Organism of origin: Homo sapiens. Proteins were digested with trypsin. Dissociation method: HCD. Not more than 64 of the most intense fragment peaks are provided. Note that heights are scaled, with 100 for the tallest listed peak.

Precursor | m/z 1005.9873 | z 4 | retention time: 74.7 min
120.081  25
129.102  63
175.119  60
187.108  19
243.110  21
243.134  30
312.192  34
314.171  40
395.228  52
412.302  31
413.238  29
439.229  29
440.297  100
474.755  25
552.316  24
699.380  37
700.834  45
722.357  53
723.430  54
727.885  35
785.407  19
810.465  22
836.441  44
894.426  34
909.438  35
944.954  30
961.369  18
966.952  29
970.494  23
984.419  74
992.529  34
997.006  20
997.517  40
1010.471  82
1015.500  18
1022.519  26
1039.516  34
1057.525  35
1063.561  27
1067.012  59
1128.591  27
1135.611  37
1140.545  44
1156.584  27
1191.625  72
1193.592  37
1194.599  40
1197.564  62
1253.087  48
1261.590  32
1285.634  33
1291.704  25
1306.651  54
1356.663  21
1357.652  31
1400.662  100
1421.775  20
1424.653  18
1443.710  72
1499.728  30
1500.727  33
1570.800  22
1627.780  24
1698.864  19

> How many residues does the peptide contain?
35 residues.

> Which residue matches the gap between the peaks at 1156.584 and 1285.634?
Gap of 129.050 observed, consistent with residue mass 129.043 for glutamate (E).

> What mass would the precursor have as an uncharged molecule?
4019.920 Da = 4 × (m/z − 1.00728).

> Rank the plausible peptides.
LRGLPWSC[Carbamidomethyl]SVEDVQNFLSDC[Carbamidomethyl]TIHDGAAGVHFIYTR
Confidence in the match: high
Competing matches: none

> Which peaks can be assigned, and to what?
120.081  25 Imm-F
129.102  63 unassigned
175.119  60 y1
187.108  19 internal SV
243.110  21 internal QN
243.134  30 unassigned
312.192  34 unassigned
314.171  40 unassigned
395.228  52 unassigned
412.302  31 a4
413.238  29 unassigned
439.229  29 y3
440.297  100 b4
474.755  25 unassigned
552.316  24 y4
699.380  37 y5
700.834  45 b12++
722.357  53 y13++
723.430  54 b6
727.885  35 unassigned
785.407  19 unassigned
810.465  22 b7
836.441  44 y6
894.426  34 unassigned
909.438  35 y16++
944.954  30 b16++
961.369  18 unassigned
966.952  29 y17++
970.494  23 b8
984.419  74 unassigned
992.529  34 y8
997.006  20 unassigned
997.517  40 unassigned
1010.471  82 y18++
1015.500  18 unassigned
1022.519  26 unassigned
1039.516  34 b9-H2O
1057.525  35 b9
1063.561  27 y9
1067.012  59 y19++
1128.591  27 a10
1135.611  37 unassigned
1140.545  44 y20++
1156.584  27 b10
1191.625  72 y11
1193.592  37 unassigned
1194.599  40 unassigned
1197.564  62 y21++
1253.087  48 y22-NH3++
1261.590  32 y22++
1285.634  33 b11
1291.704  25 unassigned
1306.651  54 y12
1356.663  21 unassigned
1357.652  31 unassigned
1400.662  100 b12
1421.775  20 unassigned
1424.653  18 y25-NH3++
1443.710  72 y13
1499.728  30 b13
1500.727  33 b13 isotope
1570.800  22 unassigned
1627.780  24 b14
1698.864  19 unassigned